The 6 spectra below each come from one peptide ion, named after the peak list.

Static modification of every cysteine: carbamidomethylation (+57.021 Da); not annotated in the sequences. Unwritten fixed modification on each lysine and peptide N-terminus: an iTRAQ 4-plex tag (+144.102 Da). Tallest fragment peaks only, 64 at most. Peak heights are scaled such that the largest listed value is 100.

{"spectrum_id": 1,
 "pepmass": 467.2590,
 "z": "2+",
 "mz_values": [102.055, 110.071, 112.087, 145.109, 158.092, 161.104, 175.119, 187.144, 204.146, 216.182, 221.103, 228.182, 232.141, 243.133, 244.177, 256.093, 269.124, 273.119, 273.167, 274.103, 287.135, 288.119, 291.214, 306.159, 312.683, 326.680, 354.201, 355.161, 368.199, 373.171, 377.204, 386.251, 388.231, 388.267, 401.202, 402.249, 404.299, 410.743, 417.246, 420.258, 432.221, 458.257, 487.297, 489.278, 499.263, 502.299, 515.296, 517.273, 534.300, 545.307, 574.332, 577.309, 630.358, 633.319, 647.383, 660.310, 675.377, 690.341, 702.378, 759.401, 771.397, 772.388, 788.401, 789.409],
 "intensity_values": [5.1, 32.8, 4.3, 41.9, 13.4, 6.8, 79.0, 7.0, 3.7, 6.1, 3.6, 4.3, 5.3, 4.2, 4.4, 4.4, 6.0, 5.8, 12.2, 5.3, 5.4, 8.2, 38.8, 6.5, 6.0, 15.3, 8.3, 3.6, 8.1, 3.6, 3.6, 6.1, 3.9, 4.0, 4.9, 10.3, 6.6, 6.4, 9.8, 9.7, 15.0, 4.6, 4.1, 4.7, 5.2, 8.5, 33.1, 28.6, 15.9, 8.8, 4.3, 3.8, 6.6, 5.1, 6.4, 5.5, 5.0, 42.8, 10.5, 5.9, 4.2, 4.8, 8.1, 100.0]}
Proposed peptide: VGSEIER
Posterior probability: 0.99
Calculated monoisotopic mass: 932.5049 Da
Matched intensity: 37%
Residues whose order the peaks leave open: none
Peak assignments: 102.055: E immonium, 112.087: R-NH3 immonium, 145.109: intact tag, 158.092: y1-NH3, 175.119: y1, 216.182: a1, 244.177: b1, 256.093: int GSE-H2O, 274.103: int GSE, 287.135: y2-NH3, 388.231: b3, 417.246: y3, 458.257: prec-H2O²⁺, 489.278: a4, 499.263: b4-H2O, 517.273: b4, 630.358: b5, 633.319: y5, 690.341: y6, 759.401: b6

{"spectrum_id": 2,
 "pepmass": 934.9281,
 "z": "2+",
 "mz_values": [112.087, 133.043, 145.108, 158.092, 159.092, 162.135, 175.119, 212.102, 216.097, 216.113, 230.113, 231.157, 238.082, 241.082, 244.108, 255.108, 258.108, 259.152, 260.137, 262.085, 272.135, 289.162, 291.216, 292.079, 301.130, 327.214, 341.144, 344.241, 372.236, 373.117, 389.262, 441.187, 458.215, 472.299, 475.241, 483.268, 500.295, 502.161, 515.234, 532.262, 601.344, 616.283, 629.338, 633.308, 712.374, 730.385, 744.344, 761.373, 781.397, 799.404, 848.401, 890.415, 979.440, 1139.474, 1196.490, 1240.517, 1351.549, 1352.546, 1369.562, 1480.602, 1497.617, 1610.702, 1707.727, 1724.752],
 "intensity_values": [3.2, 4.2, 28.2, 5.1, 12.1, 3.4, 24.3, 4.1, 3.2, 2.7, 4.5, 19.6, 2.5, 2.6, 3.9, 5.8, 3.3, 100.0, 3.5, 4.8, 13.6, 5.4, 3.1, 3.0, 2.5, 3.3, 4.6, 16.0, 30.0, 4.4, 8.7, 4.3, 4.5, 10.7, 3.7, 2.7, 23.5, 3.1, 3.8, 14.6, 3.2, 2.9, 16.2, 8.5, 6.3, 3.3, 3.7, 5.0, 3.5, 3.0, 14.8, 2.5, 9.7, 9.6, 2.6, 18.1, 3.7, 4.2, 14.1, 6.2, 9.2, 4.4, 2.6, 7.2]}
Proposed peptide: NIQETCMSQTGWNR
Posterior probability: 0.99
Calculated monoisotopic mass: 1867.8427 Da
Matched intensity: 88%
Residues whose order the peaks leave open: none
Peak assignments: 112.087: R-NH3 immonium, 133.043: C(cam) immonium, 145.108: intact tag, 158.092: y1-NH3, 159.092: W immonium, 175.119: y1, 212.102: int QT-H2O, 216.097: int SQ, 216.113: int GW-CO, 230.113: int QT, 231.157: a1, 244.108: int GW, 258.108: int QE, 259.152: b1, 262.085: int TC, 272.135: y2-NH3, 289.162: y2, 292.079: int CM, 301.130: int WN, 344.241: a2, 372.236: b2, 458.215: y3-NH3, 472.299: a3, 475.241: y3, 483.268: b3-NH3, 500.295: b3, 515.234: y4-NH3, 532.262: y4, 601.344: a4, 616.283: y5-NH3, 629.338: b4, 633.308: y5, 712.374: b5-H2O, 730.385: b5, 744.344: y6-NH3, 761.373: y6, 848.401: y7, 890.415: b6, 979.440: y8, 1139.474: y9, 1240.517: y10, 1351.549: y11-H2O, 1352.546: y11-NH3, 1369.562: y11, 1480.602: y12-NH3, 1497.617: y12, 1610.702: y13

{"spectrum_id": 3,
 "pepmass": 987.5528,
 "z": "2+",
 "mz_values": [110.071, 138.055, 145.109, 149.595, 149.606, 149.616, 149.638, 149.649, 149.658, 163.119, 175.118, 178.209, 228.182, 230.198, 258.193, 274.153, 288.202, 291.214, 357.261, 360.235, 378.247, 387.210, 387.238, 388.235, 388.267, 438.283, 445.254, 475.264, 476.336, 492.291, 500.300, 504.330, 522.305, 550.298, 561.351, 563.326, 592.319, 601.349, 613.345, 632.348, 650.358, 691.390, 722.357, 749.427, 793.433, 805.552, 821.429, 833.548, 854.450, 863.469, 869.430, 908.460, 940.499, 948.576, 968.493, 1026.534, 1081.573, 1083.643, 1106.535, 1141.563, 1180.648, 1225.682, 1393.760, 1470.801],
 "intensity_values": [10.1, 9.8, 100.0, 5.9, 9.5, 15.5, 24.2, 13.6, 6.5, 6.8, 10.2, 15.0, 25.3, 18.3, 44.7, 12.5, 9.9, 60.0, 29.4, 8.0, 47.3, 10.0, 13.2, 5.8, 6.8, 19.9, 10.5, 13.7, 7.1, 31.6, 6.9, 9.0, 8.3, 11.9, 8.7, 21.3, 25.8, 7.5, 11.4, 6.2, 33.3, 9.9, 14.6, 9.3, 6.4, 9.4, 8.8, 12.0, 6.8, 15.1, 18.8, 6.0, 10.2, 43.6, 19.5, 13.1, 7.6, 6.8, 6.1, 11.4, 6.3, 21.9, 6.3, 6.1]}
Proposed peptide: IVFGKDYNVSANSK
Posterior probability: 0.99
Calculated monoisotopic mass: 1973.0947 Da
Matched intensity: 61%
Residues whose order the peaks leave open: none
Peak assignments: 145.109: intact tag, 230.198: a1, 258.193: b1, 291.214: y1, 357.261: b2, 360.235: y2-H2O, 378.247: y2, 445.254: int GKD, 475.264: y3-NH3, 476.336: a3, 492.291: y3, 504.330: b3, 561.351: b4, 563.326: y4, 592.319: int FGKD, 613.345: b8²⁺, 632.348: y5-H2O, 650.358: y5, 749.427: y6, 805.552: a5, 833.548: b5, 863.469: y7, 948.576: b6, 1026.534: y8, 1141.563: y9, 1225.682: b8, 1393.760: b10-H2O

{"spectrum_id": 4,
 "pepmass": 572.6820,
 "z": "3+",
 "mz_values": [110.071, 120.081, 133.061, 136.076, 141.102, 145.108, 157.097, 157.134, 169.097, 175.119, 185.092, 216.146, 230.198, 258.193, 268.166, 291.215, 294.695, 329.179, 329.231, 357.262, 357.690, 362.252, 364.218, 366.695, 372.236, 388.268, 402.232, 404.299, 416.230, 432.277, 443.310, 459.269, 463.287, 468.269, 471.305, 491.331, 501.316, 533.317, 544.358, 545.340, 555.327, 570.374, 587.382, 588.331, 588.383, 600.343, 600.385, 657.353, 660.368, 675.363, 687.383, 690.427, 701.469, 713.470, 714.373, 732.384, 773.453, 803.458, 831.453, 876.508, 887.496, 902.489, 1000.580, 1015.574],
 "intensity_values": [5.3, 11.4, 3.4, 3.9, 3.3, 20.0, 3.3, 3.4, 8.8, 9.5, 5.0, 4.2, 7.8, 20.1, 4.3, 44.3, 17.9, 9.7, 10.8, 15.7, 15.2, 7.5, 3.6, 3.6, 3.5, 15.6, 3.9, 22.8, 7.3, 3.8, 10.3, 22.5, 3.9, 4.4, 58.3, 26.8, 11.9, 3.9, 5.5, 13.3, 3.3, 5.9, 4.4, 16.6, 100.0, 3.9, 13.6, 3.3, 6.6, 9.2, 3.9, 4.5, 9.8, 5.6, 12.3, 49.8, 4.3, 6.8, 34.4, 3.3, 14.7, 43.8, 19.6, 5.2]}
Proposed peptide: AIMQSGVAIIPSLK
Posterior probability: 0.99
Calculated monoisotopic mass: 1715.0259 Da
Matched intensity: 54%
Residues whose order the peaks leave open: M3-Q4
Peak assignments: 145.108: intact tag, 157.097: int GV, 185.092: int PS, 216.146: b1, 291.215: y1, 294.695: y4²⁺, 329.231: b2, 404.299: y2, 432.277: a3, 491.331: y3, 570.374: y4-H2O, 588.331: b4, 588.383: y4, 657.353: b5-H2O, 675.363: b5, 701.469: y5, 714.373: b6-H2O, 732.384: b6, 803.458: a7, 831.453: b7, 902.489: b8, 1015.574: b9

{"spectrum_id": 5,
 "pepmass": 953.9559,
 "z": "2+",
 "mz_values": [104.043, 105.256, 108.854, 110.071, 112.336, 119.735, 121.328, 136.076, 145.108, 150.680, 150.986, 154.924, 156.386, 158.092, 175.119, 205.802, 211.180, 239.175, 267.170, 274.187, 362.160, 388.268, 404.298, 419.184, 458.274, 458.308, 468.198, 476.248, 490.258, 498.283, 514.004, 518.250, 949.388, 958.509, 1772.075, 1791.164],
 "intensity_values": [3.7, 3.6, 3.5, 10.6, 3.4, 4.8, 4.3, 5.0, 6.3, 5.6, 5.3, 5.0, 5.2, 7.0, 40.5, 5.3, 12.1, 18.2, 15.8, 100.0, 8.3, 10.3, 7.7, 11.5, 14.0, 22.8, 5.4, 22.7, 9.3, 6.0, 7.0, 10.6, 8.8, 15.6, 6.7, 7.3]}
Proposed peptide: GCGVGQMDWAQDLGLR
Posterior probability: 0.90
Calculated monoisotopic mass: 1905.8947 Da
Matched intensity: 32%
Residues whose order the peaks leave open: G1-C2, G5-D8, W9-D12, L13-L15
Peak assignments: 145.108: intact tag, 158.092: y1-NH3, 175.119: y1, 362.160: b2, 419.184: b3, 458.308: y4, 490.258: a4, 518.250: b4, 949.388: b8, 958.509: y8

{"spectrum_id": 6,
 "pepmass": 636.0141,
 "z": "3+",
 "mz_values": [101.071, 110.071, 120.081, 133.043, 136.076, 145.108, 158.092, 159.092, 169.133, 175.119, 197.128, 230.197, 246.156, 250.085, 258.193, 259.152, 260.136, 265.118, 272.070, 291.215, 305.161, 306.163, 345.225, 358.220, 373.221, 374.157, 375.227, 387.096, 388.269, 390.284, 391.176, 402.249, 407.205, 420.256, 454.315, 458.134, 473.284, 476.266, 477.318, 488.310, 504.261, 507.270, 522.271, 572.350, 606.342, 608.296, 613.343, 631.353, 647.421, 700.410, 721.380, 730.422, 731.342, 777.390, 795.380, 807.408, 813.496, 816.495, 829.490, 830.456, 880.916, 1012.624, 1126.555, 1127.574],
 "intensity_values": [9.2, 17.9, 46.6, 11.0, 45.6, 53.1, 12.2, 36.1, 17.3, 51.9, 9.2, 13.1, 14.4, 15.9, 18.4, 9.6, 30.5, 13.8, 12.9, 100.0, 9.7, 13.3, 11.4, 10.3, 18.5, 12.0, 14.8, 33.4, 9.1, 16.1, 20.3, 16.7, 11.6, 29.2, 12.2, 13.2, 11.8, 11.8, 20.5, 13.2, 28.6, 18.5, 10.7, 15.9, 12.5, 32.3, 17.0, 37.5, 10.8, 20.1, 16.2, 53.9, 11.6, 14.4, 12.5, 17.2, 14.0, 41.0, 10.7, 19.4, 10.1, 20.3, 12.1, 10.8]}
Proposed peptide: TNLSAVVAAQSNWEK
Posterior probability: 0.99
Calculated monoisotopic mass: 1905.0200 Da
Matched intensity: 32%
Residues whose order the peaks leave open: N2-L3, S4-A5, A8-Q10, S11-N12
Peak assignments: 101.071: Q immonium, 145.108: intact tag, 159.092: W immonium, 246.156: b1, 291.215: y1, 402.249: y2-H2O, 420.256: y2, 473.284: b3, 606.342: y3, 613.343: b5-H2O, 631.353: b5, 730.422: b6, 807.408: y5, 829.490: b7

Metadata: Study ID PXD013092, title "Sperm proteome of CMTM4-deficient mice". The sample was prepared from Mus musculus. The sample: material: sperm; itraq mix: Cmtm4 knockout and wild type. Enzymatic digestion was performed using trypsin. The peptides were measured on Q Exactive.